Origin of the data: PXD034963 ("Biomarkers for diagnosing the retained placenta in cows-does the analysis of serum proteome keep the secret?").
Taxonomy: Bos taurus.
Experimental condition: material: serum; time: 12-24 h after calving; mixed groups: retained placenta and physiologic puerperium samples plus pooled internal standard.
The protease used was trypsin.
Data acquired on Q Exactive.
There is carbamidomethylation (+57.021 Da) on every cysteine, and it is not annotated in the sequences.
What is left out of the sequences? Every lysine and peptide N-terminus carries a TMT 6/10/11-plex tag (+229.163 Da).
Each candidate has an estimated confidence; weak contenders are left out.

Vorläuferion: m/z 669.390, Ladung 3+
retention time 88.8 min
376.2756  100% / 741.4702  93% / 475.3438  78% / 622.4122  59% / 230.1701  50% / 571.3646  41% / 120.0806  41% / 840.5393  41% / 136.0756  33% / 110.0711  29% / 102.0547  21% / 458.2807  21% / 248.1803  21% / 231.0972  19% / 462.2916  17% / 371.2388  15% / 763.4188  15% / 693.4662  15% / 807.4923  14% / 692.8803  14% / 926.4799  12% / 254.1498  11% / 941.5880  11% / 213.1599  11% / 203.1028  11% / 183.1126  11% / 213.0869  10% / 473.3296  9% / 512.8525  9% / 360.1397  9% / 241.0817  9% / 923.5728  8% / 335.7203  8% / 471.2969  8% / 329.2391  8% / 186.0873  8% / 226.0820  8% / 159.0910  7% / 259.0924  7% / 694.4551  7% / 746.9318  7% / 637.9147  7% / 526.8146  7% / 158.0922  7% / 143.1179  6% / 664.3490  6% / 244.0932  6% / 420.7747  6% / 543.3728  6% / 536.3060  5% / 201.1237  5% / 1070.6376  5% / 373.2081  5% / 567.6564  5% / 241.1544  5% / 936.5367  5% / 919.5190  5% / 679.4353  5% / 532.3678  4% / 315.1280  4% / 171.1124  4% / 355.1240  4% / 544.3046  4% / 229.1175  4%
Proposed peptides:
* VEIVAVTEENAFVK 0.99
PTMs: only the fixed ones | Calculated mass: 2005.1501 Da | Intensity explained: 70% | Cleavages seen: 11 of 13 | Protein's organism: Bos taurus | Measured neutral mass: 2005.148 Da | Order not shown by the fragments: V4-A5, N10-A11
Explained peaks: 102.05 immonium E; 120.08 immonium F; 143.12 internal VA-CO; 158.09 internal NA-CO; 171.11 internal VA; 183.11 internal VT-H2O; 186.09 internal NA; 201.12 internal VT; 203.10 internal TE-CO; 213.09 internal TE-H2O; 213.16 internal IV; 226.08 internal EN-H2O; 230.17 cleaved tag; 231.10 internal TE; 241.08 internal EE-H2O; 244.09 internal EN; 259.09 internal EE; 315.13 internal ENA; 329.24 b1; 360.14 internal TEE; 376.28 y1; 458.28 b2; 475.34 y2; 543.37 a3; 571.36 b3; 622.41 y3; 741.47 b5; 807.49 y5; 840.54 b6; 923.57 b7-H2O; 936.54 y6; 941.59 b7; 1070.64 b8